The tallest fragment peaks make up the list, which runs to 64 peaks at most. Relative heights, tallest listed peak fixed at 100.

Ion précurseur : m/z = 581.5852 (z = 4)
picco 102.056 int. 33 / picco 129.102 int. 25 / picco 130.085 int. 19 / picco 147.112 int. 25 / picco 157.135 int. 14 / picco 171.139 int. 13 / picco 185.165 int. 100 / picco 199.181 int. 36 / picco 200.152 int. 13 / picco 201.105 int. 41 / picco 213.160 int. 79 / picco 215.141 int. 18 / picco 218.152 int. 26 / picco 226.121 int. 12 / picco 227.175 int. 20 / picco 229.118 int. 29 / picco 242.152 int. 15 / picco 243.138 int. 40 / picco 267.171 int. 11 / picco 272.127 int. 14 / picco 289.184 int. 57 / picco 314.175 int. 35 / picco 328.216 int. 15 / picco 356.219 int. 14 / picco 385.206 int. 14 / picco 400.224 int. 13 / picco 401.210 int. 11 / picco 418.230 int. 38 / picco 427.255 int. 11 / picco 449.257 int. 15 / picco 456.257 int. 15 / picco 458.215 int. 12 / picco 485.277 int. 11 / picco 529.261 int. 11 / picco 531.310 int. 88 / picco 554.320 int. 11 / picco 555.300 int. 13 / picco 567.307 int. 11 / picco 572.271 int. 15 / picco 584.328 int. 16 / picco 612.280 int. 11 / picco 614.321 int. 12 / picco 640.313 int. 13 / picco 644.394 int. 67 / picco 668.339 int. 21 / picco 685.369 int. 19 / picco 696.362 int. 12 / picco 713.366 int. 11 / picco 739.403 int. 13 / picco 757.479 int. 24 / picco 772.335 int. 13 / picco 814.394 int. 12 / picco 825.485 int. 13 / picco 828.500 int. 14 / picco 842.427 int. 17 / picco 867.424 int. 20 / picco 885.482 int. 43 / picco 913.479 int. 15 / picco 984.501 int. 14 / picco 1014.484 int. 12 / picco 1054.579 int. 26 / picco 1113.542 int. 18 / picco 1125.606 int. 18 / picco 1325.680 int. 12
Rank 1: LVVELNKEEAAELGALLLEAAK
Estimated confidence: confident
Calculated mass: 2322.3046 Da; Mass error: +3.0 ppm; Share of listed intensity explained: 58%; Bonds covered: 12 of 21; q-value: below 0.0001; From protein: DUF3117 domain-containing protein (Cgl1114, Q8NRD8); Residues: 34-55; Precursor neutral mass: 2322.312 Da; Residues whose order the peaks leave open: L1-V2, V3-L5, N6-E9, A11-E12, L13-A15
Interpreted peaks: 129.10 y1-H2O, 130.09 y1-NH3, 147.11 y1, 185.17 a2, 199.18 internal LL-CO, 201.11 y4-NH3 2+, 213.16 b2, 218.15 y2, 227.18 internal LL, 229.12 internal VE, 289.18 y3, 356.22 internal LLE, 385.21 internal AAEL, 400.22 y4-H2O, 401.21 y4-NH3, 418.23 y4, 427.26 internal LLEA, 531.31 y5, 644.39 y6, 739.40 b14-H2O 2+, 757.48 y7, 885.48 y17 2+, 1054.58 b9, 1125.61 b10, 1325.68 b12

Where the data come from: The sample is from Corynebacterium glutamicum ATCC 13032. Enzyme: trypsin. Instrument for these spectra: TripleTOF 6600.